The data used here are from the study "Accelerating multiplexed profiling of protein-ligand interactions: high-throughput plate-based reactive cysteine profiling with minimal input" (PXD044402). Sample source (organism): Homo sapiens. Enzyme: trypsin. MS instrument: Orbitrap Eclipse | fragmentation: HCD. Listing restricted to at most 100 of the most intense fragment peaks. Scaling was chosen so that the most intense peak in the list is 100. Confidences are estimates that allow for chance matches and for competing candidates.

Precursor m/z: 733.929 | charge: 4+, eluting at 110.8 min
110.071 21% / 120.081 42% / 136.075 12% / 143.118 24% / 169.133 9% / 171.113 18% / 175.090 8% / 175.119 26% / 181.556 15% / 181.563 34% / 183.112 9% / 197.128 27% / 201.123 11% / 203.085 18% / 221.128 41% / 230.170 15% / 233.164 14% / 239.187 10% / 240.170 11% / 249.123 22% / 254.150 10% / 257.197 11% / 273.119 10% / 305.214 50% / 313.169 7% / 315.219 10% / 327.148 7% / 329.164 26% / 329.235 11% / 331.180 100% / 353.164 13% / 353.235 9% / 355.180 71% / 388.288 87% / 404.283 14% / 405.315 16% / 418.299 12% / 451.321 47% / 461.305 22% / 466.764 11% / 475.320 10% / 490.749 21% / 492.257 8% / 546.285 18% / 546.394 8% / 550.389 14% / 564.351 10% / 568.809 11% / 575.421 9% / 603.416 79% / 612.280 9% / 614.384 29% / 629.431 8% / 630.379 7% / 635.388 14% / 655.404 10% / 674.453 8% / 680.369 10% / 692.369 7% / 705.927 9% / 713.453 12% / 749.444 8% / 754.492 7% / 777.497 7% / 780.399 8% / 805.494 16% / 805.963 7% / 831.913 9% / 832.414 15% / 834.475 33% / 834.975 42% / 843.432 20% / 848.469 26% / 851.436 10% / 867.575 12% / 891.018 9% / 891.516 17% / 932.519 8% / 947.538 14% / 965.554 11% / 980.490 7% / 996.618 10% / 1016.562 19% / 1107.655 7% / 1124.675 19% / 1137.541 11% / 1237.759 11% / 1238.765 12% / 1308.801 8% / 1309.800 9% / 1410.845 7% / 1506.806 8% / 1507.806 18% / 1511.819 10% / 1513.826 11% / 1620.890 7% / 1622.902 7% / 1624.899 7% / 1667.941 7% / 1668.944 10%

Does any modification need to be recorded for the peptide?
Yes, report a TMTpro tag on K3 and a TMTpro tag on K20.

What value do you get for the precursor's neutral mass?
It is 2931.687 Da, since (m/z − 1.00728) × 4 gives that value.

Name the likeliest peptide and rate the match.
GLK[TMTpro]MAVTFIGNSTAIQELFK[TMTpro]R (secure)

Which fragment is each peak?
120.081 is Imm-F, 143.118 is a2, 171.113 is b2, 175.119 is y1, 305.214 is intact tag, 575.421 is a3, 603.416 is b3, 635.388 is internal K[TMTpro]MA, 754.492 is y3, 777.497 is a5, 805.494 is b5, 805.963 is y11++, 834.475 is y12++, 834.975 is y12++ 13C, 848.469 is b14++, 867.575 is y4, 891.018 is y13++, 891.516 is y13++ 13C, 996.618 is y5, 1107.655 is y6-NH3, 1124.675 is y6, 1237.759 is y7, 1238.765 is y7 13C, 1308.801 is y8, 1309.800 is y8 13C, 1624.899 is b13, 1667.941 is y12, 1668.944 is y12 13C

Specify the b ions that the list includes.
b2, b3, b5, b13 and b14.

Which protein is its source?
Tubulin beta chain (TUBB, P07437), residues 360 to 380.